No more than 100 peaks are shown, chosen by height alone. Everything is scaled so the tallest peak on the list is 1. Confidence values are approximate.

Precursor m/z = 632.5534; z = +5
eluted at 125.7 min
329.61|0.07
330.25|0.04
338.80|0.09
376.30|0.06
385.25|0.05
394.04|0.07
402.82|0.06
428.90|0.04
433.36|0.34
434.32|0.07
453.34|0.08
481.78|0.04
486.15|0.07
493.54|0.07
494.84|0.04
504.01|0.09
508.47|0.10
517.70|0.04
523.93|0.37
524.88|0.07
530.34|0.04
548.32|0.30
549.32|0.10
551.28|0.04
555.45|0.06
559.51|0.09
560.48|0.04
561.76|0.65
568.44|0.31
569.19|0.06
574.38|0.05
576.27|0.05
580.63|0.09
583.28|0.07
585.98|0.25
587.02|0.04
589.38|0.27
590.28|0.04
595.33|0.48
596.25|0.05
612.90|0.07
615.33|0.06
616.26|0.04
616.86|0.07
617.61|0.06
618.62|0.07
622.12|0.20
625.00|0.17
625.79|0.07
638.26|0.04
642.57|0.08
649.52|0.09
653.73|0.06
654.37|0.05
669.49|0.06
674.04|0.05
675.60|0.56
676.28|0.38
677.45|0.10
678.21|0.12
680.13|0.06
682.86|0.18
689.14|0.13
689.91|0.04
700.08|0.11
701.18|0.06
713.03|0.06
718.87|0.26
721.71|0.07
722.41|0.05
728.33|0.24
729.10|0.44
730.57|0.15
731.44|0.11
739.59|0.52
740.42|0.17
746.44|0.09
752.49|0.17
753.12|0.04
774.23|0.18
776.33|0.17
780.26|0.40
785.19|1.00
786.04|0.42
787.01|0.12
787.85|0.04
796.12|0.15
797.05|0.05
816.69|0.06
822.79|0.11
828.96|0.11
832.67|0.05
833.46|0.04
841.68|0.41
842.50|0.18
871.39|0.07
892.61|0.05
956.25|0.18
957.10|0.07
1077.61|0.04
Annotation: y1 +K[TMT6plex] at 376.30, y2 +G at 433.36, y3 +D at 548.32, y4 +Q at 676.28, y4++ at 338.80, y6++ +TQ at 453.34, y7++ +T at 504.01, y8++ +E at 568.44, y9++ +L at 625.00, y10++ +Q at 689.14, y11++ +T at 739.59, y12++ +I at 796.12, b8++ at 585.98, b9++ +I at 642.57, b10++ +D at 700.08, b11++ +G at 728.33, b12++ +L at 785.19, b13++ +I at 841.68, b15++ +TQ at 956.25, y3-H2O at 530.34, y2 isotope at 434.32, y3 isotope at 549.32, y4 isotope at 677.45
Call: [TMT6plex]-RVQQMIGQIDGLITQLETTQQDGK[TMT6plex] - near certain
Molecular formula: C129[13C]8H234N36[15N]2O44S; Organism: Mus musculus

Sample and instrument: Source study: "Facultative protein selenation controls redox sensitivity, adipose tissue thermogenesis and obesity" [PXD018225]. Organism(s): Mus musculus. Proteolytic enzyme: trypsin. Measured on LTQ Orbitrap Velos (CID). Fragments were measured at unit resolution, so match them within 0.5 m/z.